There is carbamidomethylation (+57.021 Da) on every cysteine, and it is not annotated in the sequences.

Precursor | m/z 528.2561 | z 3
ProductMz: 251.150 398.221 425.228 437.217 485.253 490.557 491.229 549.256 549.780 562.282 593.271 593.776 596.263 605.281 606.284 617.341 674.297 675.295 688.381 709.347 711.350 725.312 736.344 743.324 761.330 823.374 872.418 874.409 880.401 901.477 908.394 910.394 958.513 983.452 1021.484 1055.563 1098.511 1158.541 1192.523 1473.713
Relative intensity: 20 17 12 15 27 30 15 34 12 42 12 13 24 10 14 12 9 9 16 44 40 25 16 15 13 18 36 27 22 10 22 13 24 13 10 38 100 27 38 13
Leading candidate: IHFSPEYFHFMK (0.99)
Elemental formula: C78H103N17O17S | Monoisotopic mass: 1581.7439 Da | Precursor mass error: +1.6 ppm | Bond coverage: 7 of 11 | Stretches of unproven order: I1-H2, P5-E6, F10-K12
Matched peaks:
b2: 251.150
b3: 398.221
y3: 425.228
b4: 485.253
y4: 562.282
y9++: 593.271
y9++ 13C: 593.776
int. PEYFH: 674.297
y5: 709.347
b6: 711.350
y6: 872.418
b7: 874.409
y7-H2O: 983.452
b8: 1021.484
y8: 1098.511
b9: 1158.541

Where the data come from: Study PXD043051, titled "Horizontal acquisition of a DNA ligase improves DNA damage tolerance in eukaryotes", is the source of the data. Organism of origin: Adineta vaga. Recorded for this sample: material: whole animal soluble protein extract. Digestion was done with trypsin. The mass spectrometer was timsTOF Pro.